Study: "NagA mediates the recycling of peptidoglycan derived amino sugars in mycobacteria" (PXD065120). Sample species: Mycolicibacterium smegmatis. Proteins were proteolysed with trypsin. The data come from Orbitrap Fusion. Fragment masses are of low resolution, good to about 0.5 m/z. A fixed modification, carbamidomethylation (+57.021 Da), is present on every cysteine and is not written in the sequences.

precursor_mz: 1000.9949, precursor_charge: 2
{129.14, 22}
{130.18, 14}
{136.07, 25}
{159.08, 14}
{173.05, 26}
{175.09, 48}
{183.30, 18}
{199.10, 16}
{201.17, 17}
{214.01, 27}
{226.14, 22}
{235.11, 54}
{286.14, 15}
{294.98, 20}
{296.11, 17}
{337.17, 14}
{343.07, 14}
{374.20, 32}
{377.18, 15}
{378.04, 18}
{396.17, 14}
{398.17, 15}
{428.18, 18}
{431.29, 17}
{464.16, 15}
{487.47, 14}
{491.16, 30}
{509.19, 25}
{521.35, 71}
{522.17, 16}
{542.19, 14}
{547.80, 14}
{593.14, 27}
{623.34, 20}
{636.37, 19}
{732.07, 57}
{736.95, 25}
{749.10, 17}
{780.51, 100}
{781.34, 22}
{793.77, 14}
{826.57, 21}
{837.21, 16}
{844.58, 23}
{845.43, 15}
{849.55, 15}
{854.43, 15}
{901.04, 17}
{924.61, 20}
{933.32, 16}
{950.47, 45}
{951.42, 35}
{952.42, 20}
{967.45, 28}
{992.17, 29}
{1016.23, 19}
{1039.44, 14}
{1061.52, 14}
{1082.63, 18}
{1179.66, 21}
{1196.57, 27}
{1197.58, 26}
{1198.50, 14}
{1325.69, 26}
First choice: VTIGAPHENDAFLDFAQR (0.99)
Monoisotopic mass: 1999.9752 Da; Mass error: +0.0 ppm; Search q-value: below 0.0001; Protein match: Aromatic amino acid aminotransferase (pat, A0R5X8); Location: 329-346; Protein's organism: Mycolicibacterium smegmatis; Residues the ladder does not order: V1-T2, G4-A5, A11-L13, D14-F15, A16-Q17
Labelled peaks: 173.05 -> a2 | 175.09 -> y1 | 201.17 -> b2 | 286.14 -> a3 or y2-NH3 | 374.20 -> y3 | 521.35 -> y4 or b6-H2O | 636.37 -> y5 | 732.07 -> y12^2 | 780.51 -> y13^2 | 844.58 -> y15^2 | 901.04 -> y16^2 | 950.47 -> y8-NH3 | 951.42 -> y8-NH3 isotope | 967.45 -> y8 | 992.17 -> p-H2O^2 | 1082.63 -> y9 | 1196.57 -> y10 | 1197.58 -> y10 isotope | 1325.69 -> y11